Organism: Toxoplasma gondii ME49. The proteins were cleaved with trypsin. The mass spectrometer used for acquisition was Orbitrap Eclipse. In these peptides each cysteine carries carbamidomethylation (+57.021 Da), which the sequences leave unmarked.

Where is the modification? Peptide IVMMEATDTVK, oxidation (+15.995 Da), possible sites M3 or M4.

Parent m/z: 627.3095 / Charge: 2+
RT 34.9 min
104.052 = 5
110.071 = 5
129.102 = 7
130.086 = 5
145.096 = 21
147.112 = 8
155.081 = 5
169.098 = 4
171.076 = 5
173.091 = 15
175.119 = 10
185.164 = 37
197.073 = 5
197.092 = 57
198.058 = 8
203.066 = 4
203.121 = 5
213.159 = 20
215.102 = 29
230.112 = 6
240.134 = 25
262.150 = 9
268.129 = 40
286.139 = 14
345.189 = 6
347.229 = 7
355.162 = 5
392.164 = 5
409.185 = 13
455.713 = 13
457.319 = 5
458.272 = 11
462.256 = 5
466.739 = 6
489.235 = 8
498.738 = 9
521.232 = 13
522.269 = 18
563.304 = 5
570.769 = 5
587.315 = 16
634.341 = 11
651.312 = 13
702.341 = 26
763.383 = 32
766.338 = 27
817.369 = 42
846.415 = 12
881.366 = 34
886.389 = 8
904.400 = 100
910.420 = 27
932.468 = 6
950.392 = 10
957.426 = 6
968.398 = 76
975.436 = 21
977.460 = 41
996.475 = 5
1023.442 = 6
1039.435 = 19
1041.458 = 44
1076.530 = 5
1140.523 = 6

Putting the modification on M4 matches y8++ at 455.713 and y8 at 910.420; putting it on M3 does not. The site of modification is M4; the peptide is IVMM[Oxidation]EATDTVK.

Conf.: 99%
Peak assignments: 147.112 (y1), 347.229 (y3), 462.256 (y4), 563.304 (y5), 634.341 (y6), 763.383 (y7), 910.420 (y8), 455.713 (y8++), 1041.458 (y9), 521.232 (y9++), 1140.523 (y10), 570.769 (y10++), 213.159 (b2), 129.102 (y1-H2O), 130.086 (y1-NH3), 846.415 (y8-CH4SO), 977.460 (y9-CH4SO), 1023.442 (y9-H2O), 489.235 (y9-CH4SO++), 1076.530 (y10-CH4SO), 185.164 (a2), 104.052 (immonium M)